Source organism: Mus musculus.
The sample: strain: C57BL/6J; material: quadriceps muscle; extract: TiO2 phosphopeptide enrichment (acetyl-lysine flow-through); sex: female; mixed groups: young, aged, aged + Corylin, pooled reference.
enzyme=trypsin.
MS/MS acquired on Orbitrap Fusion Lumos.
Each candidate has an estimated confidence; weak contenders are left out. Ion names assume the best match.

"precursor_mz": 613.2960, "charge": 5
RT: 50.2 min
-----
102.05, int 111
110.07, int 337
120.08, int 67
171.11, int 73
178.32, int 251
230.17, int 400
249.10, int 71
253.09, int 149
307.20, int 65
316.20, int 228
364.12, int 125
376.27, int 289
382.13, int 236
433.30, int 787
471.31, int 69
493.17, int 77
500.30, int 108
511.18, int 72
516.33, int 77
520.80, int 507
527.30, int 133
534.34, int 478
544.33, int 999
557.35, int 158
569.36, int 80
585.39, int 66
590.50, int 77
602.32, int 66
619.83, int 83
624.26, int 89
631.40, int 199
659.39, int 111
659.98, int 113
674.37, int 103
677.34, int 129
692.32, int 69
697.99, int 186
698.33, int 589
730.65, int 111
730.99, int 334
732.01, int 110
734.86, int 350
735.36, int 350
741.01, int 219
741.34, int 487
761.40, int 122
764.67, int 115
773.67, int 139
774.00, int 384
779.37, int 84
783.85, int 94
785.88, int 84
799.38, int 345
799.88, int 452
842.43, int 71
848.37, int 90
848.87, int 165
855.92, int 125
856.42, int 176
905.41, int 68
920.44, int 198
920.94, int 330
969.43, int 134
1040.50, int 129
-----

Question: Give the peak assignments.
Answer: 102.05 [E immonium], 110.07 [H immonium], 230.17 [tag ion], 307.20 [y4-18^2], 316.20 [y4^2], 364.12 [internal-EHD-18], 376.27 [y1], 382.13 [internal-EHD], 433.30 [y2], 511.18 [internal-EHDE], 516.33 [y3-18], 520.80 [b7^2], 534.34 [y3], 619.83 [b9-98^2], 631.40 [y4], 677.34 [b10-98^2], 730.65 [b16^3], 734.86 [b11-98^2], 735.36 [b11-98^2 M+1], 773.67 [b17^3], 783.85 [b11^2], 799.38 [b12-98^2], 799.88 [b12-98^2 M+1], 848.37 [b12^2], 848.87 [b12^2 M+1], 855.92 [b13-98^2], 856.42 [b13-98^2 M+1], 920.44 [b14-98^2], 920.94 [b14-98^2 M+1], 969.43 [b14^2]

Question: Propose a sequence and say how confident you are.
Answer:
- (tmt)-LERTPVDES(ph)DDEIEHDEIPTGK(tmt) [0.90]
- (tmt)-LERT(ph)PVDESDDEIEHDEIPTGK(tmt) [0.05]